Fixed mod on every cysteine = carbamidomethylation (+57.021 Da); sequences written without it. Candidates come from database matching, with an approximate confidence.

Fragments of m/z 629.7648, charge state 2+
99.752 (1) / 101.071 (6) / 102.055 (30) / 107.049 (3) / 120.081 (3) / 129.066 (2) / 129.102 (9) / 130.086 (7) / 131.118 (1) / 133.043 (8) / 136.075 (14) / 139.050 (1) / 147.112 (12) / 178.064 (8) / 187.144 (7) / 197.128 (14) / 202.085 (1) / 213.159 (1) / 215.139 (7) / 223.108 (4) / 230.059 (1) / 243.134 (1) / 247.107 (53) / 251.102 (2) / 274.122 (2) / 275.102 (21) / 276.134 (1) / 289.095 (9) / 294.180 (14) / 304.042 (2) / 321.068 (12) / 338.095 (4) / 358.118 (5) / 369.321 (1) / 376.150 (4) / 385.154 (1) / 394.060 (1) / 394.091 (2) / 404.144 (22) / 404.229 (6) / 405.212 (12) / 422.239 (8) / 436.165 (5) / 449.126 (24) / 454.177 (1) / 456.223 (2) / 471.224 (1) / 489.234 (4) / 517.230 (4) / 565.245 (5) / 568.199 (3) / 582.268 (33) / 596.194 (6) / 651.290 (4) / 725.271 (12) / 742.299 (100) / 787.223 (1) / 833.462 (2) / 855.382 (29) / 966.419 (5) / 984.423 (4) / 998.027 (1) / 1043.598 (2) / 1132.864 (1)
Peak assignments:
147.112 → y1 +K
294.180 → y2 +F
422.239 → y3 +Q
582.268 → y4 +C
742.299 → y5 +C
855.382 → y6 +I
984.423 → y7 +E
275.102 → b2 +(pyro)-QY
404.144 → b3 +E
517.230 → b4 +I
129.102 → y1-H2O
130.086 → y1-NH3
404.229 → y3-H2O
405.212 → y3-NH3
565.245 → y4-NH3
725.271 → y5-NH3
966.419 → y7-H2O
247.107 → a2
376.150 → a3
489.234 → a4
215.139 → EI-CO internal
243.134 → EI internal
274.122 → IC internal
276.134 → QF internal
289.095 → CQ internal
321.068 → CC internal
436.165 → CQF internal
449.126 → CCQ internal
596.194 → CCQF internal
101.071 → Q immonium
102.055 → E immonium
120.081 → F immonium
133.043 → C(cam) immonium
136.075 → Y immonium
Ranking:
- (pyro)-QYEICCQFK (confidence 99%)
Formula: C55H79N13O17S2 | Theoretical neutral mass: 1257.5158 Da | Mass error: -0.6 ppm | Bonds covered: 7 of 8 | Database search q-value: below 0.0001 | Source protein: Tegument antigen (A12, P14202) | Protein's organism: Schistosoma mansoni | Neutral mass: 1257.515 Da | Order not fixed by the main ion series: Q1-Y2

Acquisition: The sample analysed here came from Schistosoma mansoni. Reanalysis of shotgun proteomics data from dissected esophageal fragments of adult Schistosoma mansoni worms, aimed at characterising esophageal gland proteins (such as MEG proteins) as potential vaccine antigens. The original design compared esophageal fragments with the posterior male body as a reference proteome. Enzymatic digestion was performed using trypsin. Mass spectrometer used: Q Exactive HF.